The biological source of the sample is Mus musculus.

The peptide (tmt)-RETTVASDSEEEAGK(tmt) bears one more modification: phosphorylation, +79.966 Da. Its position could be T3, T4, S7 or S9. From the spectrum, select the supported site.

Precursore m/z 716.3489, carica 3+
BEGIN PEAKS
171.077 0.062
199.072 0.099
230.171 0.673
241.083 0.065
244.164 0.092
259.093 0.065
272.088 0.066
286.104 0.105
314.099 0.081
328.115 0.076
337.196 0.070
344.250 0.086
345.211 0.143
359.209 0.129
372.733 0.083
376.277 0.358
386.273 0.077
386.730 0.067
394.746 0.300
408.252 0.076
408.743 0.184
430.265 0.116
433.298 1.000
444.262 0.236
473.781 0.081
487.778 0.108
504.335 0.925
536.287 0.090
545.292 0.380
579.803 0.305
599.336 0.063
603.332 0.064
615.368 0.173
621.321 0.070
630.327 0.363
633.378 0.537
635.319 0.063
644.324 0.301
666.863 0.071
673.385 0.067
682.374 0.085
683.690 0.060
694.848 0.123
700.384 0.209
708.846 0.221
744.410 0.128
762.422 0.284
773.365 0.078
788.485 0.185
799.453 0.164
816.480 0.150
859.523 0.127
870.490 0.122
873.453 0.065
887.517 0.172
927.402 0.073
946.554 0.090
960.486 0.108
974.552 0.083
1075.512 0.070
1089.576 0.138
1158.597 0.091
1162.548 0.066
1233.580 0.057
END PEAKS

Take b7++ at 487.778, b8++ at 545.292 and b8+ at 1089.576: this evidence fits S9 and not S7. For b5++ at 408.743, b6++ at 444.262 and b8++ at 545.292, S9 gives a match and placement on T4 gives none. A fit to b5++ at 408.743, b6++ at 444.262 and b8++ at 545.292 is obtained with S9 and not with T3. Result: site S9, (tmt)-RETTVASDS(ph)EEEAGK(tmt).

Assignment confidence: 99%
Ions assigned: [(376.277, "y1+"), (433.298, "y2+"), (504.335, "y3+"), (633.378, "y4+"), (762.422, "y5+"), (386.273, "b1+"), (359.209, "b4++"), (816.480, "b5+"), (408.743, "b5++"), (887.517, "b6+"), (444.262, "b6++"), (974.552, "b7+"), (487.778, "b7++"), (1089.576, "b8+"), (545.292, "b8++"), (615.368, "y4-H2O+"), (744.410, "y5-H2O+"), (873.453, "y6-H2O+"), (960.486, "y7-H3PO4+"), (1075.512, "y8-H3PO4+"), (1162.548, "y9-H3PO4+"), (1233.580, "y10-H3PO4+"), (599.336, "b3-NH3+"), (700.384, "b4-NH3+"), (799.453, "b5-NH3+"), (870.490, "b6-NH3+"), (536.287, "b8-H2O++"), (1158.597, "b9-H3PO4+"), (579.803, "b9-H3PO4++"), (644.324, "b10-H3PO4++"), (708.846, "b11-H3PO4++"), (773.365, "b12-H3PO4++"), (788.485, "a5+"), (859.523, "a6+"), (946.554, "a7+"), (683.690, "precursor-H3PO4+++"), (241.083, "int EE-H2O"), (259.093, "int EE"), (230.171, "tag ion")]